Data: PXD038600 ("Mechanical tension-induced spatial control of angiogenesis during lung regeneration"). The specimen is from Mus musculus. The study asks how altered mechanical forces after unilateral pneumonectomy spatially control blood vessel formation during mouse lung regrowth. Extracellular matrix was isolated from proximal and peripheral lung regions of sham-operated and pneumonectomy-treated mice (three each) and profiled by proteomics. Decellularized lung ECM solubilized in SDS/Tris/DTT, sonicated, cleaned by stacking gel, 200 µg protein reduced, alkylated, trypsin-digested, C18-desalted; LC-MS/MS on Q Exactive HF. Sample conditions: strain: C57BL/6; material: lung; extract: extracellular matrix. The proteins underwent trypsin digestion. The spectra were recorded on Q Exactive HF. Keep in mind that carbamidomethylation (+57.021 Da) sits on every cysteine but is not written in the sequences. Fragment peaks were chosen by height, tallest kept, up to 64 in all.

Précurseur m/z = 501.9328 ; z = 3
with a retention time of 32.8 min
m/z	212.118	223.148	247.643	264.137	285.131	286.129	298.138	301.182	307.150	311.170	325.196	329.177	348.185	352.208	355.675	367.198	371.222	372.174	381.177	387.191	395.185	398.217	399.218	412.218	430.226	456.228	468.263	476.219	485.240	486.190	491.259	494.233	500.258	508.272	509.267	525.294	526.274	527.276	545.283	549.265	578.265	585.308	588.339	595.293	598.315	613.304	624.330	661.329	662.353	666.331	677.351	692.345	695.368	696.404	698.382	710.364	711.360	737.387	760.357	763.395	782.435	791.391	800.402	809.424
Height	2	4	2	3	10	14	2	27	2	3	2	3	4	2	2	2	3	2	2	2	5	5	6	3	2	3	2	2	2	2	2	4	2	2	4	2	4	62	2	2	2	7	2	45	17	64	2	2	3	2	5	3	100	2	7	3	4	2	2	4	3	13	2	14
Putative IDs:
#1 FHIQSPVPAPEPGK (near certain)
Precursor mass error: -7.7 ppm | Share of listed intensity explained: 76% | Cleavages seen: 10 of 13 | Order not shown by the fragments: F1-H2, P12-K14
Peak identities: 285.131 b2+; 298.138 APE internal; 301.182 y3+; 307.150 b5++; 311.170 IQS-H2O internal; 329.177 IQS internal; 348.185 y7++; 355.675 b6++; 398.217 b3+; 412.218 y4-H2O+; 430.226 y4+; 509.267 y5-H2O+; 526.274 b4+; 527.276 y5+; 545.283 y11-NH3++; 549.265 PAPEPG internal; 585.308 a5+; 595.293 b5-H2O+; 598.315 y6+; 613.304 b5+; 677.351 y7-H2O+; 692.345 b6-H2O+; 695.368 y7+; 710.364 b6+; 809.424 b7+